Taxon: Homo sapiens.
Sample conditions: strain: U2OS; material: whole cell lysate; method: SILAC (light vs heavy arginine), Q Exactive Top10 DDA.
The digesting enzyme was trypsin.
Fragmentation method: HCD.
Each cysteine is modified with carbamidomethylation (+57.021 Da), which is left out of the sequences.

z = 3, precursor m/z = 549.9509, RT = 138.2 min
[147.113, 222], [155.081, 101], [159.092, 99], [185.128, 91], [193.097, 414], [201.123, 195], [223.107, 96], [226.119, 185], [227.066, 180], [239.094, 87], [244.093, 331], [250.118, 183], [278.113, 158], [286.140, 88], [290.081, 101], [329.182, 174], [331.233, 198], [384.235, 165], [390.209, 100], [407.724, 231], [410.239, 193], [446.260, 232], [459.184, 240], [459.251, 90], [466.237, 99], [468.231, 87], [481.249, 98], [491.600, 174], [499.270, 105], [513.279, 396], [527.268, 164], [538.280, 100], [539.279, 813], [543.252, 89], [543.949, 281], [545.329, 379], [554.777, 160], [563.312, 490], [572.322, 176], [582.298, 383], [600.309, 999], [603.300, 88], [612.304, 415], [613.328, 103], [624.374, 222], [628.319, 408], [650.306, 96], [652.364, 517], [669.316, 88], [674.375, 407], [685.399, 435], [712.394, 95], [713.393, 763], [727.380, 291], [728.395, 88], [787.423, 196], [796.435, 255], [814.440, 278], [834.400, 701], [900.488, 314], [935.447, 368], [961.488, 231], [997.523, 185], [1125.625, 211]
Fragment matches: y1 +K 147.113 | y3 +AL 331.233 | y4 +D 446.260 | y5 +V 545.329 | y6 +E 674.375 | y7 +C 834.400 | y8 +T 935.447 | y8(2+) 468.231 | b3 +RQV 384.235 | b4 +Q(deam) 513.279 | b5 +S 600.309 | b6 +L 713.393 | b7 +T 814.440 | b7(2+) 407.724 | b5-18 582.298 | b7-18 796.435 | b9-18(2+) 543.252 | b11-18(2+) 650.306 | a6 685.399 | prec-18(3+) 543.949 | internal-AL 185.128 | internal-SL 201.123 | internal-VDA 286.140 | internal-CE 290.081
What it could be:
#1 RQVQ(deam)SLTCEVDALK (prob. 95%)
Elemental formula: C68H118N20O25S; Calculated monoisotopic mass: 1646.8298 Da; Error: +0.7 ppm; Explained intensity: 47%; Cleavages seen: 10 of 13; From protein: Vimentin (VIM, P08670); Location: 321-334; Taxon: Homo sapiens; Observed mass: 1646.831 Da